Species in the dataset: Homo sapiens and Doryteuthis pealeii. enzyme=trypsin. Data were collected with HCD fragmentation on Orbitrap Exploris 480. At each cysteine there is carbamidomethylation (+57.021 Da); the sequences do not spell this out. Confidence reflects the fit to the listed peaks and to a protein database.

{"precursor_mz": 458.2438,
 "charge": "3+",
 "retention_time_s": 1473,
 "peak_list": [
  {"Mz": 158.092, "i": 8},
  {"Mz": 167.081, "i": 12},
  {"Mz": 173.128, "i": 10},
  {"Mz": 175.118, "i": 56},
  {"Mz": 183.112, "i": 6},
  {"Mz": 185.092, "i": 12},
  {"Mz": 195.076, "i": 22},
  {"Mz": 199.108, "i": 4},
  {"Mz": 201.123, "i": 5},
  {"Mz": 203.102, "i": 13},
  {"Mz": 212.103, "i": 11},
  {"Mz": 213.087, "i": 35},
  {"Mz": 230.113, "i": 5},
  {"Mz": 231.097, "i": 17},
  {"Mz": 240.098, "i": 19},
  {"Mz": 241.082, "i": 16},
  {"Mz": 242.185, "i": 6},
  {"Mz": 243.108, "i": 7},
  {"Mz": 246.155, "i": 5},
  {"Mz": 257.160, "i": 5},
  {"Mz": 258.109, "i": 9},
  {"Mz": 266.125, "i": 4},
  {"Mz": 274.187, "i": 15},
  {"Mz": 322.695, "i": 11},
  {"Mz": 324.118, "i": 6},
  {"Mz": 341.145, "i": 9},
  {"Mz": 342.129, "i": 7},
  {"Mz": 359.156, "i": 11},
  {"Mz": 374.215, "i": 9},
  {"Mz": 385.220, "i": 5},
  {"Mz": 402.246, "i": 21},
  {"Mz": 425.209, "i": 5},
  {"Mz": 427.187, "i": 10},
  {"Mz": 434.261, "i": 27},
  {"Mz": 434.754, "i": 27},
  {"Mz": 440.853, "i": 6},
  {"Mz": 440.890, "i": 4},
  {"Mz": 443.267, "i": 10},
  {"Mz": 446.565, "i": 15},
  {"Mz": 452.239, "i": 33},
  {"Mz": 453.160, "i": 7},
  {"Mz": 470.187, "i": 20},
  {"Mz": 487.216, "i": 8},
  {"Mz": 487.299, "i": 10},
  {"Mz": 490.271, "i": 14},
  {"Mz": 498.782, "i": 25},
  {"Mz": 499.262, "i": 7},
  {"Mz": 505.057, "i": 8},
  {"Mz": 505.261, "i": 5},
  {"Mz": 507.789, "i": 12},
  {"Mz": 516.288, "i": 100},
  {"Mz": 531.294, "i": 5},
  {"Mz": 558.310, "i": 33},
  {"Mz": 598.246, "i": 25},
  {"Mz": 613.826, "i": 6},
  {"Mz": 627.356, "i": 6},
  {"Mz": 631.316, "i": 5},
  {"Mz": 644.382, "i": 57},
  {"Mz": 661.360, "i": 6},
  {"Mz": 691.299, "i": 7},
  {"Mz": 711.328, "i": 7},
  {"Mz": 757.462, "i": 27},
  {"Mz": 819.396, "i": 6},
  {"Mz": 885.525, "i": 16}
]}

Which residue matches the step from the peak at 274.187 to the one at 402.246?
The observed gap, 128.059, agrees with the residue mass of glutamine (Q), 128.059.

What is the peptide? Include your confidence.
QETEQLKNQVR - 0.99

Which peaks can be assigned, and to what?
mz,ion
158.092,y1-NH3
175.118,y1
203.102,internal ET-CO
213.087,internal ET-H2O
230.113,a2
231.097,internal ET
240.098,b2-H2O
241.082,b2-NH3
242.185,internal LK
243.108,internal NQ
257.160,y2-NH3
258.109,b2
274.187,y2
322.695,y5²⁺
341.145,b3-H2O
342.129,b3-NH3
359.156,b3
385.220,y3-NH3
402.246,y3
434.754,y7-NH3²⁺
443.267,y7²⁺
452.239,prec-H2O³⁺
470.187,b4-H2O
498.782,y8-H2O²⁺
499.262,y4-NH3
507.789,y8²⁺
516.288,y4
558.310,y9²⁺
598.246,b5-H2O
613.826,y10-H2O²⁺
627.356,y5-NH3
644.382,y5
711.328,b6-H2O
757.462,y6
885.525,y7

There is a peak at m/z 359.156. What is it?
Peak m/z 359.156 -> b3: the first 3 residues (QET), charge 1+.

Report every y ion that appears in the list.
y1, y2, y3, y4, y5, y6, y7, y8 and y9.

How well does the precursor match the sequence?
The calculated value is m/z 458.2442, and the resulting error is -0.8 ppm.